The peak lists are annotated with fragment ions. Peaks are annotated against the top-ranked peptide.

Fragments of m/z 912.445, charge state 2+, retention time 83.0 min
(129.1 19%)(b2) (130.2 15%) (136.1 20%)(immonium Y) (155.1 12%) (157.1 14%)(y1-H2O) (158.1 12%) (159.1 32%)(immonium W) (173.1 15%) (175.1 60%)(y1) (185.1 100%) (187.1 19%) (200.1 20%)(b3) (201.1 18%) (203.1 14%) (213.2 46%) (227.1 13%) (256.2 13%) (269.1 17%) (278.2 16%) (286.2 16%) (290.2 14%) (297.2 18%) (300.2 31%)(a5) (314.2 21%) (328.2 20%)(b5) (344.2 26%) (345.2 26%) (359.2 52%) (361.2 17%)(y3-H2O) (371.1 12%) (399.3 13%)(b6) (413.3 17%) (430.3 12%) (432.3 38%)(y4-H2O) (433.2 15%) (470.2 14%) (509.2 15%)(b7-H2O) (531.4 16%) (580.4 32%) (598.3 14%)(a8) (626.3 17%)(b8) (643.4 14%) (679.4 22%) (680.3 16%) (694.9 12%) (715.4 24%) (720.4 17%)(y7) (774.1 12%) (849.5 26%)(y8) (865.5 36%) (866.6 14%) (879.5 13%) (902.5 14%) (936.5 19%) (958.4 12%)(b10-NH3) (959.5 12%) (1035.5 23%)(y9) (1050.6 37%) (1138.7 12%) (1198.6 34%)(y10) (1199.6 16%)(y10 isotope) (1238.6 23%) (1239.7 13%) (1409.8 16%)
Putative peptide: GAAGAAQVYWEQAAAFGR
Match confidence: 0.99
Other possibilities: none
Modifications: none; Calculated mass: 1822.8751 Da; Bonds covered: 9 of 17; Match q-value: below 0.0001; Observed mass: 1822.875 Da

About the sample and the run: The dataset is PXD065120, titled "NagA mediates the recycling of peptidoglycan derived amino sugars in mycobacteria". The biological material was derived from Mycolicibacterium smegmatis. Conditions of this sample: material: whole cells; medium: Middlebrook 7H9; time: mid-exponential phase (OD600 0.8); genotype: wild type. Protease: trypsin. The experiment used Orbitrap Fusion as its mass spectrometer. Fragment masses are of low resolution, good to about 0.5 m/z.